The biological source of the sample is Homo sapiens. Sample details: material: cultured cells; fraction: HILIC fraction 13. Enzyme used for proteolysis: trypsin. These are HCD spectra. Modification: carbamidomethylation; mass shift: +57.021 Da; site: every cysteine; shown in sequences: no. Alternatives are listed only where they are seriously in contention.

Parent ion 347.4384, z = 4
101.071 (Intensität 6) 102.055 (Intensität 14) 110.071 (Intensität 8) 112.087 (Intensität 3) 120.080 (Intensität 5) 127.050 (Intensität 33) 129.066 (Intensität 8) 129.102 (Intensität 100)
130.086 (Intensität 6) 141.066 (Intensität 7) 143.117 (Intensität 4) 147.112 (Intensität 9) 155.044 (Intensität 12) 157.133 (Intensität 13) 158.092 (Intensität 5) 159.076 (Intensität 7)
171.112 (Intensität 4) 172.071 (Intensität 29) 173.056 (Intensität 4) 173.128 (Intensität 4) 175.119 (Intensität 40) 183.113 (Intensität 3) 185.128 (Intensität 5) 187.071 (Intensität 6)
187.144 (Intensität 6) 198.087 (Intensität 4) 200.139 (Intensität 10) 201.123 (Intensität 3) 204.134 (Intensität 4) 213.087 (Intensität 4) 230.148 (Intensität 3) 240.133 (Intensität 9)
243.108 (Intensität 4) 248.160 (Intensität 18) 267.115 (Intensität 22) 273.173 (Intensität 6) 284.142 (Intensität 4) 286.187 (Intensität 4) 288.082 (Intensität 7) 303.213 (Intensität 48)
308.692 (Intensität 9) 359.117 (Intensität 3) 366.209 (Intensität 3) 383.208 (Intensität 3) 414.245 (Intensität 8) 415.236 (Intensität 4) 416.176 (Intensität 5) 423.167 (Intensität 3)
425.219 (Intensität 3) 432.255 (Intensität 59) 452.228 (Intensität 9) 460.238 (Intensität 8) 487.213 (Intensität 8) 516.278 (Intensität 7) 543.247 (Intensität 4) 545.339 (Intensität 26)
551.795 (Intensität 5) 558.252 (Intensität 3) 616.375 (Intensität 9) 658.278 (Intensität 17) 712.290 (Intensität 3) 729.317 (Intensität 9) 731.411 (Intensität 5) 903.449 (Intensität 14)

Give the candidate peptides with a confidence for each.
IGNAKGDDALEKR
Certainty: confident, 99%

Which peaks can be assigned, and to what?
- y3, 432.255
- y2, 303.213
- y1, 175.119
- y4, 545.339
- imm E, 102.055
- y8, 903.449
- y5, 616.375
- y8^2, 452.228
- y5^2, 308.692
- y3-H2O, 414.245
- y9^2, 516.278
- internal GDD, 288.082
- y4^2, 273.173
- y1-NH3, 158.092
- y10^2, 551.795
- internal KGDD, 416.176
- y2-NH3, 286.187
- internal GNA, 243.108
- a2, 143.117
- b2, 171.112
- y6^2, 366.209
- y12^3, 425.219
- internal GDDA, 359.117
- imm R-NH3, 112.087